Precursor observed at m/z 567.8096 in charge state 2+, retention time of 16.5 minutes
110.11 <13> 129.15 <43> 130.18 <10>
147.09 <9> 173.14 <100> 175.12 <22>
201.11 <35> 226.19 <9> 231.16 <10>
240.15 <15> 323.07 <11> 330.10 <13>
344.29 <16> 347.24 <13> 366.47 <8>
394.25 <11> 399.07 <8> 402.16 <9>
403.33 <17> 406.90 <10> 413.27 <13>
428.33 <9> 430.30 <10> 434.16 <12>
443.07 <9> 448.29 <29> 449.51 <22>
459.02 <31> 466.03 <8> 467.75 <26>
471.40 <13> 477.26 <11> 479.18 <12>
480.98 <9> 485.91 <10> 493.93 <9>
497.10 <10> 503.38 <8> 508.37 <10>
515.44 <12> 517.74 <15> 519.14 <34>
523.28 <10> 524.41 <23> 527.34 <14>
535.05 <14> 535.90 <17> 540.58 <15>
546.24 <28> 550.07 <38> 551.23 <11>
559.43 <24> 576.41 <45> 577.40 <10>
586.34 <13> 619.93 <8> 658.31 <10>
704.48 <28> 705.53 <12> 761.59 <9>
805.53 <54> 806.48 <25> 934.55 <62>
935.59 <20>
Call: SLETQKTTAR (0.99)
PTMs: none
Chemical formula: C46H83N15O18
Monoisotopic mass: 1133.6041 Da
Backbone bonds with an ion: 8 of 9
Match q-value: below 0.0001
Organism: Mus musculus
Fragment assignments:
| m/z | ion |
|---|---|
| 175.12 | y1 |
| 347.24 | y3 |
| 448.29 | y4 |
| 576.41 | y5 |
| 704.48 | y6 |
| 805.53 | y7 |
| 934.55 | y8 |
| 524.41 | y9 2+ |
| 201.11 | b2 |
| 430.30 | y4-H2O |
| 413.27 | b4-H2O |
| 173.14 | a2 |
| 403.33 | y7 2+ or a4 |
| 577.40 | y5 M+1 |
| 705.53 | y6 M+1 |
| 806.48 | y7 M+1 |
| 935.59 | y8 M+1 |

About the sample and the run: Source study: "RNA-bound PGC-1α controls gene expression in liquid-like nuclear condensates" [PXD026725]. Species of origin: Mus musculus. The proteins were cleaved with trypsin. Fragment masses are of low resolution, good to about 0.5 m/z.